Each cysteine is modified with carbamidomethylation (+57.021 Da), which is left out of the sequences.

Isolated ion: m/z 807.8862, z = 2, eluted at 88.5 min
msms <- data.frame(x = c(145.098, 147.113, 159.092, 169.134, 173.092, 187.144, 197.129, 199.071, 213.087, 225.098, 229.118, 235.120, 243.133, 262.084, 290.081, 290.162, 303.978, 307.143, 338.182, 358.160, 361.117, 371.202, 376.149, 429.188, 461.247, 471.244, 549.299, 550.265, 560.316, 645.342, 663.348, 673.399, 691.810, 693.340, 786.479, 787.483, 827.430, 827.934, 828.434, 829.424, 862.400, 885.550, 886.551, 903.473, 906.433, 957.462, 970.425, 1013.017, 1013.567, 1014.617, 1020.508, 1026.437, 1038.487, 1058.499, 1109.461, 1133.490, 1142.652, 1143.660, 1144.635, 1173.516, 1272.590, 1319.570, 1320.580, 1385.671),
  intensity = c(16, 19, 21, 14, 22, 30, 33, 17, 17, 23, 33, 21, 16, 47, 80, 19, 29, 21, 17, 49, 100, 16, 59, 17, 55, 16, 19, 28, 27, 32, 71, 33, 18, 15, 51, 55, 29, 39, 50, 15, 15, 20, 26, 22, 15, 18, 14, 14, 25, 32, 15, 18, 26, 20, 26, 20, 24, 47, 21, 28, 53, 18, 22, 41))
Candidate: VPVWYIM(ox)DEFGSR
Match probability: 0.90
Molecular formula: C75H107N17O21S | Backbone bonds with an ion: 4 of 12 | Protein match: Tubulin tyrosine ligase like 12 (TTLL12, Q08E58) | Location: 199-211 | Measured neutral mass: 1613.758 Da | Stretches of unproven order: V1-P2, I6-R13
Fragment assignments:
| m/z | ion |
|---|---|
| 970.43 | y8 |
| 1133.49 | y9 |
| 1319.57 | y10 |
| 197.13 | b2 |
| 645.34 | b5 |
| 906.43 | y8-CH4SO |
| 169.13 | a2 |
| 159.09 | immonium W |
| 1320.58 | y10+i |
Apparently also in the isolation window: LDEIEQVILVGGATR [z=2] - b2 229.12, b3 358.16, y5 461.25, b4 471.24, y6 560.32, y7 673.40, y8 786.48, y9 885.55, y11 1142.65

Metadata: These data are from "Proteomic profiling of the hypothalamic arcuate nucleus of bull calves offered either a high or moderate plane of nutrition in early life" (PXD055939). Source organism: Bos taurus. Sample conditions: material: hypothalamic arcuate nucleus. Proteolysis: trypsin. The mass spectrometer used was Q Exactive HF, with HCD as the fragmentation method.